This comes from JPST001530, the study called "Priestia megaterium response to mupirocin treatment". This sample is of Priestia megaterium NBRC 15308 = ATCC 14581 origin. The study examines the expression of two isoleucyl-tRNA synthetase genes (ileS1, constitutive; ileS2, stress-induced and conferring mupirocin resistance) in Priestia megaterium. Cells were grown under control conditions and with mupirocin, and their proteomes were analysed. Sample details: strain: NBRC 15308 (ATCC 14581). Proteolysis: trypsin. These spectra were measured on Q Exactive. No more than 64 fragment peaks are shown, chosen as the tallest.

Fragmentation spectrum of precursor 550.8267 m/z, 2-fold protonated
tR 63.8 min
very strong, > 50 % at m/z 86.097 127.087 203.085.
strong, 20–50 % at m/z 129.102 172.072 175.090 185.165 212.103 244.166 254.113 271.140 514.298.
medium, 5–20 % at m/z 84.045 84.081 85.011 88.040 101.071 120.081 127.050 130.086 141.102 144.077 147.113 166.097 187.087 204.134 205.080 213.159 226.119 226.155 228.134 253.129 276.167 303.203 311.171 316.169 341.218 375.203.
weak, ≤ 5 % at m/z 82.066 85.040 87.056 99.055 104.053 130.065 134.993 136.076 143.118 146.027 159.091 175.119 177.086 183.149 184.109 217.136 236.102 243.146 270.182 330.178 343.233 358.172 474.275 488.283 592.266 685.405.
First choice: NGVLVQFVPK
Confidence in the match: 99%
PTMs: none
Bond coverage: 5 of 9
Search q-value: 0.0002
Species: Priestia megaterium
Residues the ladder does not order: N1-G2, L4-F7
Matched peaks:
m/z 84.045: imm Q-NH3
m/z 84.081: imm K-NH3
m/z 86.097: imm L/I
m/z 87.056: a1+
m/z 101.071: imm Q
m/z 120.081: imm F
m/z 129.102: y1-H2O+
m/z 130.086: y1-NH3+
m/z 144.077: a2+
m/z 147.113: y1+
m/z 172.072: b2+
m/z 226.155: y2-H2O+
m/z 243.146: a3+
m/z 244.166: y2+
m/z 253.129: b3-H2O+
m/z 254.113: b3-NH3+
m/z 270.182: int. GVL
m/z 271.140: b3+
m/z 341.218: int. LVQ
m/z 343.233: y3+
m/z 375.203: int. VQF
m/z 474.275: int. VQFV
m/z 488.283: int. LVQF